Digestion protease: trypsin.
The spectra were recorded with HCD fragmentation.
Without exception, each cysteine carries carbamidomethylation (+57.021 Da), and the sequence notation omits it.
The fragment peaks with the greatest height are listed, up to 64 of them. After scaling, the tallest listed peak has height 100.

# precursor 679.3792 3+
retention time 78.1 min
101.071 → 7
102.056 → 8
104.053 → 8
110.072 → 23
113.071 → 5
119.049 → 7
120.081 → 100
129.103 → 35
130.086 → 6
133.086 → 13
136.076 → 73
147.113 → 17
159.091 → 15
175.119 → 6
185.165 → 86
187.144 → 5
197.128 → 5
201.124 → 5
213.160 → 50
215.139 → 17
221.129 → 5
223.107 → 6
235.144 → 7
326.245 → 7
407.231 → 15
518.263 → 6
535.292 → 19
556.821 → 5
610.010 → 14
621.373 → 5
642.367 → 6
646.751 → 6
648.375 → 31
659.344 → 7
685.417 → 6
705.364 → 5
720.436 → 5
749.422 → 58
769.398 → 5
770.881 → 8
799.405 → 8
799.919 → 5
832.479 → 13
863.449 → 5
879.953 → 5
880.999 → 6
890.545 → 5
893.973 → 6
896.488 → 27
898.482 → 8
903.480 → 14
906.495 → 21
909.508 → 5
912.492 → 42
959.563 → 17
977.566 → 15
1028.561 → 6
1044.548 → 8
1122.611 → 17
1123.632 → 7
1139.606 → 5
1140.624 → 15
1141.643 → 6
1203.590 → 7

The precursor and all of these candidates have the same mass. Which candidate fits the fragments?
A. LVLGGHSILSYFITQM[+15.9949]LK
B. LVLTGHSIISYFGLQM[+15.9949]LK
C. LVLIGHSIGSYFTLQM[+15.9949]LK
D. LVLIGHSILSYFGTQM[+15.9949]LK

Which one? C, LVLIGHSIGSYFTLQM[+15.9949]LK.

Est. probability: 99%
Assignments:
m/z 101.07: Imm-Q
m/z 104.05: Imm-M
m/z 110.07: Imm-H
m/z 120.08: Imm-F
m/z 129.10: y1-H2O
m/z 130.09: y1-NH3
m/z 136.08: Imm-Y
m/z 147.11: y1
m/z 185.17: a2
m/z 187.14: int. TL-CO
m/z 197.13: int. TL-H2O
m/z 201.12: int. SI
m/z 213.16: b2
m/z 215.14: int. TL
m/z 326.25: b3
m/z 407.23: y3
m/z 518.26: y4-NH3
m/z 535.29: y4
m/z 648.38: y5
m/z 720.44: b7
m/z 749.42: y6
m/z 770.88: y13 2+
m/z 799.41: y14 2+
m/z 879.95: b16-H2O 2+
m/z 890.55: b9
m/z 896.49: y7
m/z 903.48: y16-H2O 2+
m/z 912.49: y16 2+
m/z 959.56: b10-H2O
m/z 977.57: b10
m/z 1122.61: b11-H2O
m/z 1139.61: y10-CH4SO
m/z 1140.62: b11
m/z 1203.59: y10